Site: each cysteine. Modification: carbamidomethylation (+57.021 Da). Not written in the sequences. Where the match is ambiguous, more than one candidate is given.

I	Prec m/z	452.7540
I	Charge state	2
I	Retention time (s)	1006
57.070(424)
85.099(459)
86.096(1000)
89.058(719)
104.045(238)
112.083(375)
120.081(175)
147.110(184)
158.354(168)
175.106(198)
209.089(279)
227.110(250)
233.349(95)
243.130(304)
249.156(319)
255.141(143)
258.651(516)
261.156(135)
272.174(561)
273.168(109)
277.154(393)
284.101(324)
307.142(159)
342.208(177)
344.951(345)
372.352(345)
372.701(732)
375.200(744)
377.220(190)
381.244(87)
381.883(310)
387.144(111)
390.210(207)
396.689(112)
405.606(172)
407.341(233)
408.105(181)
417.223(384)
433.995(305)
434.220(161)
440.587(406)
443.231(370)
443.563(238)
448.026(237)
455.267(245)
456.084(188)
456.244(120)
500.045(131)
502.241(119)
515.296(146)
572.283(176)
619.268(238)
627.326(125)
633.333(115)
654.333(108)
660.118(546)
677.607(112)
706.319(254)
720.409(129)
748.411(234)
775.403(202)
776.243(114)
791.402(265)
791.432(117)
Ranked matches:
  LFESRPR (70%)
Ion assignments: 272.17 [y2 +PR], 515.30 [y4 +SR], 791.40 [y6 +FE], 261.16 [b2 +LF], 390.21 [b3 +E], 633.33 [b5 +SR], 255.14 [y2-NH3], 249.16 [y4-H2O^2+], 627.33 [y5-NH3], 86.10 [imm. L/I], 120.08 [imm. F]

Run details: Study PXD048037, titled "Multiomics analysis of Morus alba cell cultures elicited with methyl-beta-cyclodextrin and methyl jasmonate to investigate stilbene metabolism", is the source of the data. Biological source: Morus alba. Experimental condition: material: suspension culture cells; extract: total protein, phenol extraction, tryptic digest; time: 24 h. Protease used: trypsin. Spectra from 6550 iFunnel Q-TOF LC/MS, fragmentation method CID.